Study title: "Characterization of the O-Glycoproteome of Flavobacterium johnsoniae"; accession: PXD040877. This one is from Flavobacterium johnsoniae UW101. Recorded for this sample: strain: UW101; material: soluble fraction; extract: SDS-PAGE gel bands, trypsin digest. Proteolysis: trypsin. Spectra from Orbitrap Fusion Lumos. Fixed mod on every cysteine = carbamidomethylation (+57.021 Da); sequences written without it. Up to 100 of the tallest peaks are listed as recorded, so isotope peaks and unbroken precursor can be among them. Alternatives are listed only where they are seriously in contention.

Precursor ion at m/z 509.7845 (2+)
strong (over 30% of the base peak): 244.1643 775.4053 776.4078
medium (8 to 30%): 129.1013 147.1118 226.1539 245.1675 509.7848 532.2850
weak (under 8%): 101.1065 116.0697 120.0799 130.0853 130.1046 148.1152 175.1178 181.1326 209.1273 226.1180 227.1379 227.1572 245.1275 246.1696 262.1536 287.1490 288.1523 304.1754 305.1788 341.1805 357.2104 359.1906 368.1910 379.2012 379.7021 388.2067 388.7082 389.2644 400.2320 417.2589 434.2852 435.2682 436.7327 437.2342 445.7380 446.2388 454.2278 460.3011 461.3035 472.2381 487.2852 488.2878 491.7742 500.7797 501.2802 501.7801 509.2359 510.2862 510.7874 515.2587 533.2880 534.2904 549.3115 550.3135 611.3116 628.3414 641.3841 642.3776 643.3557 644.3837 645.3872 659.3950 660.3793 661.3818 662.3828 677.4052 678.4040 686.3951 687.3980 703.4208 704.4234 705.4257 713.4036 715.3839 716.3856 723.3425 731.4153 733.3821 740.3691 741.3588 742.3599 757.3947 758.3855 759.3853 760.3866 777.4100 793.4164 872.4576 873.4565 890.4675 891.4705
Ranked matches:
1. FRLDKDPK	very strong, 99%
Modifications: none
Theoretical neutral mass: 1017.5607 Da
Error: -6.2 ppm
Share of listed intensity explained: 91%
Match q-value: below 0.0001
Stretches of unproven order: F1-R2
Annotated peaks: 101.11 = K immonium; 120.08 = F immonium; 129.10 = y1-H2O; 130.09 = y1-NH3; 130.10 = y1-H2O iso1; 147.11 = y1; 148.12 = y1 iso1; 226.15 = y2-H2O; 227.14 = y2-NH3; 227.16 = y2-H2O iso1; 244.16 = y2; 245.17 = y2 iso1; 246.17 = y2 iso2; 287.15 = b2-NH3; 288.15 = b2-NH3 iso1; 304.18 = b2; 305.18 = b2 iso1; 341.18 = y3-H2O; 357.21 = internal-LDK; 359.19 = y3; 379.20 = b6-H2O^2; 379.70 = b6-H2O^2 iso1; 388.21 = b6^2; 388.71 = b6^2 iso1; 389.26 = a3; 400.23 = b3-NH3; 417.26 = b3; 436.73 = b7^2; 437.23 = b7^2 iso1; 472.24 = internal-LDKD; 487.29 = y4; 488.29 = y4 iso1; 500.78 = p-H2O^2; 501.28 = p-H2O^2 iso1; 501.78 = p-H2O^2 iso2; 509.78 = p^2; 510.29 = p^2 iso1; 510.79 = p^2 iso2; 515.26 = b4-NH3; 532.29 = b4; 533.29 = b4 iso1; 534.29 = b4 iso2; 643.36 = b5-NH3; 660.38 = b5; 661.38 = b5 iso1; 662.38 = b5 iso2; 757.39 = b6-H2O; 758.39 = b6-NH3; 759.39 = b6-NH3 iso1; 760.39 = b6-NH3 iso2; 775.41 = b6; 776.41 = b6 iso1; 777.41 = b6 iso2; 872.46 = b7; 873.46 = b7 iso1